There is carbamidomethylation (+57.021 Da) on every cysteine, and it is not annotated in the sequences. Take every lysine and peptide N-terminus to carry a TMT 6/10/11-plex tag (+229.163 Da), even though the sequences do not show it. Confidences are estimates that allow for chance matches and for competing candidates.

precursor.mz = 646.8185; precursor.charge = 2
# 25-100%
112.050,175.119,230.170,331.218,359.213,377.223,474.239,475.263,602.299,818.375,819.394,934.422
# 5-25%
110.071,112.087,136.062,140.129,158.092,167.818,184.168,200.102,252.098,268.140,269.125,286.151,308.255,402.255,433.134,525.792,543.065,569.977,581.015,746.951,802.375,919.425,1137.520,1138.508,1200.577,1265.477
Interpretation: EN[Deamidated]QTDTAQR
Estimated confidence: 99%
Lower-ranked matches: none found
Mods: deamidation on N2 | Monoisotopic mass: 1291.6207 Da | Explained intensity: 68% | Protein match: Mis18-binding protein 1 (MIS18BP1, Q6P0N0) | Location: 511-519 | Protein's organism: Homo sapiens
Ions assigned:
112.09 → Imm-R-NH3
158.09 → y(1)-NH3+
175.12 → y(1)+
200.10 → AQ internal
230.17 → tag ion
286.15 → y(2)-NH3+
331.22 → a(1)+
359.21 → b(1)+
474.24 → b(2)+
475.26 → y(4)+
602.30 → b(3)+
802.38 → y(7)-NH3+
818.38 → b(5)+
819.39 → y(7)+
919.43 → b(6)+
934.42 → y(8)+

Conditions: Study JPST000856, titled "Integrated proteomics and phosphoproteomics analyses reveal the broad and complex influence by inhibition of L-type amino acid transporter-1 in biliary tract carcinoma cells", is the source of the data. In terms of species, the sample is from Homo sapiens. Sample details: strain: KKU-055; material: biliary tract cancer cells; extract: whole proteome. Protease used: trypsin. The spectra were recorded on Q Exactive.